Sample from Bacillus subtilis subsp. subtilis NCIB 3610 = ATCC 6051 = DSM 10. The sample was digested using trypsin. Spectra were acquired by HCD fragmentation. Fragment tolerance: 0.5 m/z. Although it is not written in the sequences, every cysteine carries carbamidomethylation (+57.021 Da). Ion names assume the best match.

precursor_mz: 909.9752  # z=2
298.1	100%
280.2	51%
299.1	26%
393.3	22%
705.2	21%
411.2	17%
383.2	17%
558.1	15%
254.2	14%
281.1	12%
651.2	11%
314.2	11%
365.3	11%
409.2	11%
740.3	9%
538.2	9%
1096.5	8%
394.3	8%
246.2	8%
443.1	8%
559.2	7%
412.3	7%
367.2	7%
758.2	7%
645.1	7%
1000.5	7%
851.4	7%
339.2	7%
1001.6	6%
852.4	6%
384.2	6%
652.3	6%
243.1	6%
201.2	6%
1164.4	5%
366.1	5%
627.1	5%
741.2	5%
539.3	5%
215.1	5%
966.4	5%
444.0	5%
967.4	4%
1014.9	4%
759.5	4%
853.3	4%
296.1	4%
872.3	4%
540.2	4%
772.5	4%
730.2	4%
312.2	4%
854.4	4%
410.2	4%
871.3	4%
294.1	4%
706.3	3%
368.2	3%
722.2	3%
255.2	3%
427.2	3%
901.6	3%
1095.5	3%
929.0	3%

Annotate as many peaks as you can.
| m/z | ion |
|---|---|
| 246.2 | y2 |
| 280.2 | b3-H2O |
| 298.1 | b3 |
| 383.2 | a4 |
| 393.3 | b4-H2O |
| 394.3 | b4-H2O iso1 |
| 409.2 | y3 |
| 410.2 | y3 iso1 |
| 411.2 | b4 |
| 538.2 | y4 |
| 651.2 | y5 |
| 652.3 | y5 iso1 |
| 705.2 | y12++ |
| 851.4 | y7 |
| 966.4 | y8 |
| 1095.5 | y9 |

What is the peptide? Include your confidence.
PVTLPTDEDSILEYVK
Est. probability: 99%
Alternatives: nothing close

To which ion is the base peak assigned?
Peak at m/z 298.1, assigned b3: the first 3 residues (PVT), charge 1+.

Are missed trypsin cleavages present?
Missed cleavages: none.

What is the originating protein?
Threonine synthase (thrC, P04990), residues 332 to 347.